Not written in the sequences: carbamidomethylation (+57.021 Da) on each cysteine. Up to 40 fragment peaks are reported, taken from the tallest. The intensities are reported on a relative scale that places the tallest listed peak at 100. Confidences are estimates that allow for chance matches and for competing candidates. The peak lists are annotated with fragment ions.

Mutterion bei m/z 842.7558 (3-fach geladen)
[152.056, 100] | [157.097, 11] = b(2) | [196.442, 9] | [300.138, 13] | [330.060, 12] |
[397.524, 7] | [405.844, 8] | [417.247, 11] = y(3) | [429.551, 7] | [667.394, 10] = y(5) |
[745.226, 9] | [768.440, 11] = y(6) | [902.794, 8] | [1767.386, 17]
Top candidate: GVSDSDLEQMLENVQLTHILER
Confidence: low

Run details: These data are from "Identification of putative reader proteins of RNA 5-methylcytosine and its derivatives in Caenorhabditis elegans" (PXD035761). Biological source: Caenorhabditis elegans. Sample conditions: material: whole worm lysate, RNA bait pulldown; time: gravid adult; medium: NGM plates with E. coli HB101. For digestion, trypsin was used. Data acquired on Q Exactive. The software merged each recognised isotope cluster into one peak at charge 1.